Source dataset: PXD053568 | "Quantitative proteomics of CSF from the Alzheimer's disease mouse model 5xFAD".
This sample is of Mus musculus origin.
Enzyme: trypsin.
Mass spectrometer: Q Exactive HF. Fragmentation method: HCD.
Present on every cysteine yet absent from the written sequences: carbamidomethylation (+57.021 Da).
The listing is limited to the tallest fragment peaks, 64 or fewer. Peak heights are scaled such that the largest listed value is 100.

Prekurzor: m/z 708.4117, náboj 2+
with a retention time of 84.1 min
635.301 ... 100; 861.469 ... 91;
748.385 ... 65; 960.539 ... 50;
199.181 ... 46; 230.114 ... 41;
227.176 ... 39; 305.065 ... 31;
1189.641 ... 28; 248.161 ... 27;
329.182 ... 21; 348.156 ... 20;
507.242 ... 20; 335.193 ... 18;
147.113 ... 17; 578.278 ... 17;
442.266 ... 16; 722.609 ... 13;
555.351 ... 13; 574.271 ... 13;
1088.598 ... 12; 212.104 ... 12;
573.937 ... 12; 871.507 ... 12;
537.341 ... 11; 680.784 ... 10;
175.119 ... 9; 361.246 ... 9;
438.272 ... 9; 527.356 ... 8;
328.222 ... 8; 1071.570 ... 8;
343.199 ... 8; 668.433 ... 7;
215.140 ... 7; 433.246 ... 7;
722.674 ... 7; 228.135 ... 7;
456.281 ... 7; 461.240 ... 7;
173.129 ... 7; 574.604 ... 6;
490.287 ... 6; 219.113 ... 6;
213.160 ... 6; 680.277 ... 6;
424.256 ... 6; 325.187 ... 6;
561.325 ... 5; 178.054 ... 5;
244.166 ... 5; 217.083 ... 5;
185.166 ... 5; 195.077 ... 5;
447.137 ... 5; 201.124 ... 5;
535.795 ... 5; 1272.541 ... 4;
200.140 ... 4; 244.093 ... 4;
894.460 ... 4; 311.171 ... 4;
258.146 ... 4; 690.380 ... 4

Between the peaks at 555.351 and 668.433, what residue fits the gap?
The distance between the peaks is 113.082, which fits the residue mass of leucine or isoleucine (L/I), 113.084.

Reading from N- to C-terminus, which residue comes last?
It is lysine (K).

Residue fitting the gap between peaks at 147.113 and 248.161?
Between the peaks lies a gap of 101.048, matching threonine (T), for which the residue mass is 101.048.

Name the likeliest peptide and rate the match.
LLTQVLLGAGDSTK
Conf.: 99%
Could also be: none close

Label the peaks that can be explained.
y1	147.11
int VL-CO	185.17
a2	199.18
int QV-CO	200.14
int TQ-H2O	212.10
int VL	213.16
int LT	215.14
b2	227.18
int QV	228.14
int TQ	230.11
int AGD	244.09
y2	248.16
int TQV-H2O	311.17
int LTQ-H2O	325.19
b3	328.22
int TQV	329.18
y3	335.19
int LTQ	343.20
b4-H2O	438.27
int LTQV	442.27
b4	456.28
y5	507.24
a5	527.36
y11-H2O++	535.80
b5-H2O	537.34
b5	555.35
y6	578.28
y7	635.30
b6	668.43
y8	748.39
y9	861.47
y10	960.54
y11-NH3	1071.57
y11	1088.60
y12	1189.64

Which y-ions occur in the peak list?
y1, y2, y3, y5, y6, y7, y8, y9, y10, y11 and y12.